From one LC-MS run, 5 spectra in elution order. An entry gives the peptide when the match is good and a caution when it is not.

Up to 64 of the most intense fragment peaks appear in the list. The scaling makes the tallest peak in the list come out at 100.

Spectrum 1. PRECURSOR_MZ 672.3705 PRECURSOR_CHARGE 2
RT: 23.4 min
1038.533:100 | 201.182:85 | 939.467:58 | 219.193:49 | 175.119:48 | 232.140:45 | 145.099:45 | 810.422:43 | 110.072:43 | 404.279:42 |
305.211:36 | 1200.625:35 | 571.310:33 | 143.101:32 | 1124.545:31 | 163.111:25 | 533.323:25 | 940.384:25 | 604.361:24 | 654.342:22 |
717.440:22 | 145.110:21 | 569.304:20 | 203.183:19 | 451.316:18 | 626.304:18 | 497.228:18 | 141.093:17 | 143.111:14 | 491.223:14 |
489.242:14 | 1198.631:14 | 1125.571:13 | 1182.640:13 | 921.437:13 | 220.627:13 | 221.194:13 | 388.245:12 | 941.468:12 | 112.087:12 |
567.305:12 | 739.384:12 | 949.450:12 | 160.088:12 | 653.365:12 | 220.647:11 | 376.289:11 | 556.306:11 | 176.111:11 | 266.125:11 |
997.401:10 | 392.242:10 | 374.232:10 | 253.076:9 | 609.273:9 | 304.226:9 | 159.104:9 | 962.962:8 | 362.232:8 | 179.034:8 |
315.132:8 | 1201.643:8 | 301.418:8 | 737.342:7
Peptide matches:
1) (+304.21)-VEALHQEGR picked at isotope +1 (99%)
Fragment matches:
1038.533:100 (?) | 201.182:85 (?) | 939.467:58 (y8) | 219.193:49 (?) | 175.119:48 (y1) | 232.140:45 (y2) | 145.099:45 (?) | 810.422:43 (y7) | 110.072:43 (imm(H)) | 404.279:42 (b1) |
305.211:36 (cleaved tag) | 1200.625:35 (?) | 571.310:33 (?) | 143.101:32 (?) | 1124.545:31 (?) | 163.111:25 (?) | 533.323:25 (b2) | 940.384:25 (?) | 604.361:24 (b3) | 654.342:22 (?) |
717.440:22 (b4) | 145.110:21 (?) | 569.304:20 (?) | 203.183:19 (?) | 451.316:18 (?) | 626.304:18 (y5) | 497.228:18 (?) | 141.093:17 (?) | 143.111:14 (?) | 491.223:14 (?) |
489.242:14 (y4) | 1198.631:14 (?) | 1125.571:13 (?) | 1182.640:13 (?) | 921.437:13 (?) | 220.627:13 (?) | 221.194:13 (?) | 388.245:12 (?) | 941.468:12 (?) | 112.087:12 (imm(R-17)) |
567.305:12 (?) | 739.384:12 (y6) | 949.450:12 (?) | 160.088:12 (?) | 653.365:12 (?) | 220.647:11 (?) | 376.289:11 (a1) | 556.306:11 (b7^2+) | 176.111:11 (?) | 266.125:11 (?) |
997.401:10 (?) | 392.242:10 (?) | 374.232:10 (?) | 253.076:9 (?) | 609.273:9 (y5-17) | 304.226:9 (?) | 159.104:9 (?) | 962.962:8 (?) | 362.232:8 (?) | 179.034:8 (?) |
315.132:8 (int(QEG)) | 1201.643:8 (?) | 301.418:8 (?) | 737.342:7 (?)

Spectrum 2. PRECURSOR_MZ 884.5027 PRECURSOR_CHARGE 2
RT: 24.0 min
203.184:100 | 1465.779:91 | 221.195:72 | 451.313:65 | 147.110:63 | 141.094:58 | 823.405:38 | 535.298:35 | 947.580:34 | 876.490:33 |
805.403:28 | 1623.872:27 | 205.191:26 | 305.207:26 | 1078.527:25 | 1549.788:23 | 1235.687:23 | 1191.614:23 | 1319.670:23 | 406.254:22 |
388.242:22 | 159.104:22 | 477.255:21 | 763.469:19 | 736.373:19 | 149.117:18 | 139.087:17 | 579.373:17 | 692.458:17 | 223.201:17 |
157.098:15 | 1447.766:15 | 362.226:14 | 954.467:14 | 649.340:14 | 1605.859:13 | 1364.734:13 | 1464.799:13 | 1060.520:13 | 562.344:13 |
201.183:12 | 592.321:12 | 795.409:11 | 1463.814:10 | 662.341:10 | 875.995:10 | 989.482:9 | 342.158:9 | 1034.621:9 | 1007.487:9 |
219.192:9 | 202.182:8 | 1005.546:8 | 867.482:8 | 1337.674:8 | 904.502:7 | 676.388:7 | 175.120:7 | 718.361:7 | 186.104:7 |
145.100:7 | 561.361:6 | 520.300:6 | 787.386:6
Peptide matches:
1) (+304.21)-SQGVEVTPTNK(+304.21) (70%)
Fragment matches:
203.184:100 (?) | 1465.779:91 (?) | 221.195:72 (?) | 451.313:65 (y1) | 147.110:63 (?) | 141.094:58 (?) | 823.405:38 (?) | 535.298:35 (?) | 947.580:34 (?) | 876.490:33 (?) |
805.403:28 (?) | 1623.872:27 (?) | 205.191:26 (?) | 305.207:26 (?) | 1078.527:25 (?) | 1549.788:23 (?) | 1235.687:23 (?) | 1191.614:23 (?) | 1319.670:23 (?) | 406.254:22 (?) |
388.242:22 (?) | 159.104:22 (?) | 477.255:21 (?) | 763.469:19 (?) | 736.373:19 (?) | 149.117:18 (?) | 139.087:17 (?) | 579.373:17 (?) | 692.458:17 (?) | 223.201:17 (?) |
157.098:15 (?) | 1447.766:15 (?) | 362.226:14 (?) | 954.467:14 (?) | 649.340:14 (?) | 1605.859:13 (?) | 1364.734:13 (?) | 1464.799:13 (?) | 1060.520:13 (?) | 562.344:13 (?) |
201.183:12 (?) | 592.321:12 (?) | 795.409:11 (?) | 1463.814:10 (?) | 662.341:10 (?) | 875.995:10 (prec-17^2+) | 989.482:9 (?) | 342.158:9 (?) | 1034.621:9 (?) | 1007.487:9 (?) |
219.192:9 (?) | 202.182:8 (?) | 1005.546:8 (b7) | 867.482:8 (?) | 1337.674:8 (?) | 904.502:7 (b6) | 676.388:7 (b4) | 175.120:7 (?) | 718.361:7 (?) | 186.104:7 (?) |
145.100:7 (?) | 561.361:6 (?) | 520.300:6 (b2) | 787.386:6 (?)

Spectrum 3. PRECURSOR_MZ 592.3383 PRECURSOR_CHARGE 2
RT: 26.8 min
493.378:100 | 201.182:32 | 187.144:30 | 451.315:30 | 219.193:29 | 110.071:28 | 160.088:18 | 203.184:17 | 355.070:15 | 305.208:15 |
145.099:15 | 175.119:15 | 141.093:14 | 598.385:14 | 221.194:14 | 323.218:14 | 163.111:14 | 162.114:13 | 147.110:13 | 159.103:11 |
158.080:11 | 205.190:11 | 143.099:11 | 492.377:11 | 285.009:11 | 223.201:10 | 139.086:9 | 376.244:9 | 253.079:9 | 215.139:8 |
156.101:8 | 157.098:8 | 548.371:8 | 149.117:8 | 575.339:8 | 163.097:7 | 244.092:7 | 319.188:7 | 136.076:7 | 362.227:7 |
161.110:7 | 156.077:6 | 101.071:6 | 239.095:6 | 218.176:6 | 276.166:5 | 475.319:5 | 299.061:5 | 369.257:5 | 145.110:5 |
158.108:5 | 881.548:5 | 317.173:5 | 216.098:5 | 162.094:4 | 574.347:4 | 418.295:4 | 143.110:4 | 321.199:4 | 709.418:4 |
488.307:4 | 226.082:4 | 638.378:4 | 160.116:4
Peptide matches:
1) TLNEQFK(+304.21) (45%)
Fragment matches:
493.378:100 (?) | 201.182:32 (?) | 187.144:30 (a2) | 451.315:30 (y1) | 219.193:29 (?) | 110.071:28 (?) | 160.088:18 (?) | 203.184:17 (?) | 355.070:15 (?) | 305.208:15 (?) |
145.099:15 (?) | 175.119:15 (?) | 141.093:14 (?) | 598.385:14 (y2) | 221.194:14 (?) | 323.218:14 (?) | 163.111:14 (?) | 162.114:13 (?) | 147.110:13 (?) | 159.103:11 (?) |
158.080:11 (?) | 205.190:11 (?) | 143.099:11 (?) | 492.377:11 (?) | 285.009:11 (?) | 223.201:10 (?) | 139.086:9 (?) | 376.244:9 (?) | 253.079:9 (?) | 215.139:8 (b2) |
156.101:8 (?) | 157.098:8 (?) | 548.371:8 (?) | 149.117:8 (?) | 575.339:8 (?) | 163.097:7 (?) | 244.092:7 (?) | 319.188:7 (?) | 136.076:7 (?) | 362.227:7 (?) |
161.110:7 (?) | 156.077:6 (?) | 101.071:6 (imm(Q)) | 239.095:6 (?) | 218.176:6 (?) | 276.166:5 (?) | 475.319:5 (?) | 299.061:5 (?) | 369.257:5 (?) | 145.110:5 (?) |
158.108:5 (?) | 881.548:5 (?) | 317.173:5 (?) | 216.098:5 (?) | 162.094:4 (?) | 574.347:4 (?) | 418.295:4 (?) | 143.110:4 (?) | 321.199:4 (?) | 709.418:4 (y3-17) |
488.307:4 (?) | 226.082:4 (?) | 638.378:4 (?) | 160.116:4 (?)

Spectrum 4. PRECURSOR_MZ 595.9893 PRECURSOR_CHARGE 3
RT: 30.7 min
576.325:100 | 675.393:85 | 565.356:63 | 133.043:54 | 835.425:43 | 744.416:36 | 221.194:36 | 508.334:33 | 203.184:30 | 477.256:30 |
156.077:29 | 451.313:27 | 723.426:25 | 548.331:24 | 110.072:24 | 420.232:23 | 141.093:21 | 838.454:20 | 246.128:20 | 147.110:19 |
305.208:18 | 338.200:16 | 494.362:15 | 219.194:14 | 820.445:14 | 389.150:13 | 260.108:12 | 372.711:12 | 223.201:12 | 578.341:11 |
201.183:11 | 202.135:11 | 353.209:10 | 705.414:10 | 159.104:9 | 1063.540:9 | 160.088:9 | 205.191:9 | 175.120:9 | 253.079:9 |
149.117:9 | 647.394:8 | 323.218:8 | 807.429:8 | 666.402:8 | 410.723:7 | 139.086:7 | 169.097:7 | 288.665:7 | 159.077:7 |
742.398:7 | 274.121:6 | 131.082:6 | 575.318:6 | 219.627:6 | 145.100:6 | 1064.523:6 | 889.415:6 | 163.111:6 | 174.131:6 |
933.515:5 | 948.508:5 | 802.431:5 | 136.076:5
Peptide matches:
1) (+304.21)-DGVVC(+57.02)IDGTGGK(+304.21) (99%)
Fragment matches:
576.325:100 (b3) | 675.393:85 (b4) | 565.356:63 (y3) | 133.043:54 (imm(C(cam))) | 835.425:43 (b5) | 744.416:36 (?) | 221.194:36 (?) | 508.334:33 (y2) | 203.184:30 (?) | 477.256:30 (b2) |
156.077:29 (?) | 451.313:27 (y1) | 723.426:25 (y5) | 548.331:24 (a3) | 110.072:24 (?) | 420.232:23 (b1) | 141.093:21 (?) | 838.454:20 (y6) | 246.128:20 (?) | 147.110:19 (?) |
305.208:18 (cleaved tag) | 338.200:16 (?) | 494.362:15 (?) | 219.194:14 (?) | 820.445:14 (y6-18) | 389.150:13 (?) | 260.108:12 (?) | 372.711:12 (?) | 223.201:12 (?) | 578.341:11 (?) |
201.183:11 (?) | 202.135:11 (?) | 353.209:10 (y5-18^2+) | 705.414:10 (y5-18) | 159.104:9 (?) | 1063.540:9 (b7) | 160.088:9 (?) | 205.191:9 (?) | 175.120:9 (?) | 253.079:9 (?) |
149.117:9 (?) | 647.394:8 (a4) | 323.218:8 (?) | 807.429:8 (a5) | 666.402:8 (y4) | 410.723:7 (y6-18^2+) | 139.086:7 (?) | 169.097:7 (?) | 288.665:7 (?) | 159.077:7 (int(GT)) |
742.398:7 (?) | 274.121:6 (int(C(+57.02)I)) | 131.082:6 (int(GT-28)) | 575.318:6 (?) | 219.627:6 (?) | 145.100:6 (?) | 1064.523:6 (?) | 889.415:6 (?) | 163.111:6 (?) | 174.131:6 (?) |
933.515:5 (y7-18) | 948.508:5 (b6) | 802.431:5 (?) | 136.076:5 (?)

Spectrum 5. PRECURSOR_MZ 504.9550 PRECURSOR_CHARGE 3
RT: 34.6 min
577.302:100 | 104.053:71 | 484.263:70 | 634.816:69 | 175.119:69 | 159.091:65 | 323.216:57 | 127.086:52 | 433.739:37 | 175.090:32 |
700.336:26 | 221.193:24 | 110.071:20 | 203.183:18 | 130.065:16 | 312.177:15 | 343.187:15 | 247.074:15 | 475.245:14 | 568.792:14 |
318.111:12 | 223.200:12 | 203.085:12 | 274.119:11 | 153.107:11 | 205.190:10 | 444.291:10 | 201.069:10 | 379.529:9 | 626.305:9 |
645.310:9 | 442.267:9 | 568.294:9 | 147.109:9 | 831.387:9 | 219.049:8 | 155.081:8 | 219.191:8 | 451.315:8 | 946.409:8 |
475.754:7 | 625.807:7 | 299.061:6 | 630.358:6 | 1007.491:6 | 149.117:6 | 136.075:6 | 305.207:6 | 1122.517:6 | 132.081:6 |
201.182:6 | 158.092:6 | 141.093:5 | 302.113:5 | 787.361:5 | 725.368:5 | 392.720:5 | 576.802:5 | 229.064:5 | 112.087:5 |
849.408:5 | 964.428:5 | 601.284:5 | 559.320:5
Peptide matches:
1) (+304.21)-HWGVVAN(+0.98)VAVR (75%)
Fragment matches:
577.302:100 (?) | 104.053:71 (?) | 484.263:70 (?) | 634.816:69 (?) | 175.119:69 (y1) | 159.091:65 (imm(W)) | 323.216:57 (?) | 127.086:52 (?) | 433.739:37 (?) | 175.090:32 (?) |
700.336:26 (?) | 221.193:24 (?) | 110.071:20 (imm(H)) | 203.183:18 (?) | 130.065:16 (?) | 312.177:15 (?) | 343.187:15 (b3^2+) | 247.074:15 (?) | 475.245:14 (?) | 568.792:14 (?) |
318.111:12 (?) | 223.200:12 (?) | 203.085:12 (?) | 274.119:11 (?) | 153.107:11 (?) | 205.190:10 (?) | 444.291:10 (y4) | 201.069:10 (?) | 379.529:9 (?) | 626.305:9 (?) |
645.310:9 (?) | 442.267:9 (b1) | 568.294:9 (?) | 147.109:9 (?) | 831.387:9 (?) | 219.049:8 (?) | 155.081:8 (?) | 219.191:8 (?) | 451.315:8 (?) | 946.409:8 (?) |
475.754:7 (?) | 625.807:7 (?) | 299.061:6 (?) | 630.358:6 (y6) | 1007.491:6 (?) | 149.117:6 (?) | 136.075:6 (?) | 305.207:6 (?) | 1122.517:6 (?) | 132.081:6 (?) |
201.182:6 (?) | 158.092:6 (y1-17) | 141.093:5 (?) | 302.113:5 (?) | 787.361:5 (?) | 725.368:5 (?) | 392.720:5 (b4^2+) | 576.802:5 (?) | 229.064:5 (?) | 112.087:5 (imm(R-17)) |
849.408:5 (?) | 964.428:5 (?) | 601.284:5 (?) | 559.320:5 (y5)

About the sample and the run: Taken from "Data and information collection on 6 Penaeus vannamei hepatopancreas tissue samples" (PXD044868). The sample was obtained from Penaeus vannamei. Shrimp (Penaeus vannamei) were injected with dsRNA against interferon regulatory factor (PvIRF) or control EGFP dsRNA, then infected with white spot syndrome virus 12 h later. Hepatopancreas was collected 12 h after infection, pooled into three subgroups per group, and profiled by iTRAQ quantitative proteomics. Sample conditions: material: hepatopancreas; treatment: white spot syndrome virus infection; time: 12 h post infection. Peptides were produced with trypsin as the protease. Measured on Q Exactive HF.